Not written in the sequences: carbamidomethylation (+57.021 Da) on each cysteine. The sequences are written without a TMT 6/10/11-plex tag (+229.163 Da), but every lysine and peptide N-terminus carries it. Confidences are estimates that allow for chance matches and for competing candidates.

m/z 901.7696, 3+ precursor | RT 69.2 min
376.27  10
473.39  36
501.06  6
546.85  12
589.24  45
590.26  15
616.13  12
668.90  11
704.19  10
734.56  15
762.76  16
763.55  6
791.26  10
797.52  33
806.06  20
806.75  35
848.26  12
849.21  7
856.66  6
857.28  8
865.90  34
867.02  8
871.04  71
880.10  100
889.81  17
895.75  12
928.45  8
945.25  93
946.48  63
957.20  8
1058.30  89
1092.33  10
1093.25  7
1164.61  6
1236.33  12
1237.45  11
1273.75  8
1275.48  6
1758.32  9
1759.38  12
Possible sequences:
* RDDECSSTSSLGSFPGSDGGVK (confidence 0.99)
Mods: only the fixed ones; Calculated mass: 2702.2859 Da; Error: +0.4 ppm; Explained intensity: 70%; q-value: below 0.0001; From protein: Ubiquitin carboxyl-terminal hydrolase 4 (Usp4, P35123); Organism: Mus musculus; Residues whose order the peaks leave open: R1-D2, E4-S6, S7-L11, G12-S13, G19-V21
Fragment matches: 376.27 is y1 | 473.39 is y8++ | 501.06 is b2 | 546.85 is y9++ | 589.24 is y4 | 590.26 is y4 isotope | 616.13 is b3 | 704.19 is y5 | 734.56 is b11++ | 762.76 is b12++ or y14++ | 791.26 is y6 | 797.52 is b13-H2O++ or b13-NH3++ | 806.75 is b13++ | 848.26 is y7 | 849.21 is y7 isotope | 856.66 is y16++ | 880.10 is b14++ | 895.75 is parent-H2O+++ | 928.45 is b15++ | 945.25 is y8 | 957.20 is b16++ | 1058.30 is b18++ | 1092.33 is y9 | 1093.25 is y9 isotope | 1164.61 is b21++ | 1236.33 is y11 | 1237.45 is y11 isotope

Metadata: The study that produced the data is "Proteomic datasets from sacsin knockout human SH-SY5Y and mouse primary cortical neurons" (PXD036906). Origin (species): Mus musculus. Proteins were cut into peptides with trypsin. MS/MS fragmentation: CID. Fragment tolerance: 0.5 m/z.